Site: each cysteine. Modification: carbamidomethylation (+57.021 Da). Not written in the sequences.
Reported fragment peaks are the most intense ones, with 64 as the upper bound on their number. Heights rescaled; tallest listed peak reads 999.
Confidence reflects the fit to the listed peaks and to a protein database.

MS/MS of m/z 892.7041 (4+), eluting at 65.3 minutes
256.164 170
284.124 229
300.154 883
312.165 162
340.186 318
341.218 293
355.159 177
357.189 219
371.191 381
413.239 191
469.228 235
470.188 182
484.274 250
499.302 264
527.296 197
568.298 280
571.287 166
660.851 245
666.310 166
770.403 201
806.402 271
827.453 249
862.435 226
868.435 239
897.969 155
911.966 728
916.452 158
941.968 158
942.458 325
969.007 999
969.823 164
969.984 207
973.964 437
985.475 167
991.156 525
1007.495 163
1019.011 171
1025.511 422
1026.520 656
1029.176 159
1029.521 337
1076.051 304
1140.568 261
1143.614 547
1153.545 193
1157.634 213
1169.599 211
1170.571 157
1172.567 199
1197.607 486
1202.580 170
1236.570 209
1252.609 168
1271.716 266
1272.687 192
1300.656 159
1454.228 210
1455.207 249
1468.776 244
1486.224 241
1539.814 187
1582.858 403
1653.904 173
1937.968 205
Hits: {"AIADLLPEIEVVKDDPFNSHKSDLDLM(ox)GNEVK": "90%"}
Chemical formula: C156H251N39O54S | Cleavages seen: 8 of 31 | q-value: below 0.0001 | Species: Phaeodactylum tricornutum
Annotation:
256.164 170 b3
284.124 229 ?
300.154 883 ?
312.165 162 ?
340.186 318 ?
341.218 293 ?
355.159 177 ?
357.189 219 ?
371.191 381 b4
413.239 191 ?
469.228 235 ?
470.188 182 ?
484.274 250 b5
499.302 264 ?
527.296 197 ?
568.298 280 ?
571.287 166 ?
660.851 245 ?
666.310 166 ?
770.403 201 ?
806.402 271 y7
827.453 249 ?
862.435 226 ?
868.435 239 ?
897.969 155 ?
911.966 728 ?
916.452 158 ?
941.968 158 y17-CH4SO(2+)
942.458 325 ?
969.007 999 ?
969.823 164 ?
969.984 207 ?
973.964 437 y17(2+)
985.475 167 ?
991.156 525 y26(3+)
1007.495 163 ?
1019.011 171 ?
1025.511 422 b19-NH3(2+)
1026.520 656 ?
1029.176 159 ?
1029.521 337 ?
1076.051 304 ?
1140.568 261 ?
1143.614 547 ?
1153.545 193 ?
1157.634 213 ?
1169.599 211 ?
1170.571 157 y21-CH4SO(2+)
1172.567 199 ?
1197.607 486 ?
1202.580 170 y21(2+)
1236.570 209 y11
1252.609 168 ?
1271.716 266 ?
1272.687 192 ?
1300.656 159 ?
1454.228 210 ?
1455.207 249 ?
1468.776 244 ?
1486.224 241 y26(2+)
1539.814 187 ?
1582.858 403 ?
1653.904 173 ?
1937.968 205 ?

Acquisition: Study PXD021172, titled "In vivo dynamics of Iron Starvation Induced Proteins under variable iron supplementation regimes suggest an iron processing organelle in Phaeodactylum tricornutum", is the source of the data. The biological material was derived from Phaeodactylum tricornutum. Sample details: material: cells. Digested with trypsin. Acquisition instrument: Q Exactive Plus.